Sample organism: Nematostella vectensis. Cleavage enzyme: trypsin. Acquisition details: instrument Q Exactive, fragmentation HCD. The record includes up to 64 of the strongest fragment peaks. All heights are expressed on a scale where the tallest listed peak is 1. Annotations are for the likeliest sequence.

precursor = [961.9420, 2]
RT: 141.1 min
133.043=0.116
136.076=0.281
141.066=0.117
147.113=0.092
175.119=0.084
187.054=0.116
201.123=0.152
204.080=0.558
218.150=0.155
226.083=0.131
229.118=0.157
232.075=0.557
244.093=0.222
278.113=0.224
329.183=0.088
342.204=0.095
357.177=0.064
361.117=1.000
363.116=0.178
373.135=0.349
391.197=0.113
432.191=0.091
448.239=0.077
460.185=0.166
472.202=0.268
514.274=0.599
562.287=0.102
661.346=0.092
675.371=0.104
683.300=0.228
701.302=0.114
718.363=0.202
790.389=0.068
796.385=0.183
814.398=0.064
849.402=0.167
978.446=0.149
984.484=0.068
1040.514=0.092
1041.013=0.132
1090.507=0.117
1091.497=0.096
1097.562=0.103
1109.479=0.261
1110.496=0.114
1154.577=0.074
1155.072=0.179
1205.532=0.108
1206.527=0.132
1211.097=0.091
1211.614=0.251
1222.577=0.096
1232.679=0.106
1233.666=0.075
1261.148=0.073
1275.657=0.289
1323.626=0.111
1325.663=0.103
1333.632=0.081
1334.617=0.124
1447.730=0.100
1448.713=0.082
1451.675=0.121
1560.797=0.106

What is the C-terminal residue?
That is arginine (R).

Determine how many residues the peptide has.
16 residues in total.

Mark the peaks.
* 175.119 = y1 +R
* 514.274 = y4 +PQN
* 661.346 = y5 +F
* 718.363 = y6 +G
* 849.402 = y7 +M
* 978.446 = y8 +E
* 1109.479 = y9 +M
* 1222.577 = y10 +L
* 1323.626 = y11 +T
* 1451.675 = y12 +Q
* 244.093 = b2 +[Acetyl]-SN
* 373.135 = b3 +E
* 472.202 = b4 +V
* 701.302 = b6 +QT
* 814.398 = b7 +L
* 1205.532 = b10 +MEM
* 226.083 = b2-H2O
* 683.300 = b6-H2O
* 796.385 = b7-H2O
* 329.183 = VQT internal
* 357.177 = EVQ internal
* 1206.527 = b10 13C

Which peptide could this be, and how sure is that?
{"[Acetyl]-SNEVQTLMEMGFPQNR": 0.99}

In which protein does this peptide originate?
UBA domain-containing protein (NEMVEDRAFT_v1g210690, A7SDP9), residues 2 to 17.

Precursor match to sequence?
Theoretical m/z 961.9404; mass error +1.7 ppm.

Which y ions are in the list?
y1, y4, y5, y6, y7, y8, y9, y10, y11 and y12.

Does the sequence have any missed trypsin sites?
None were missed.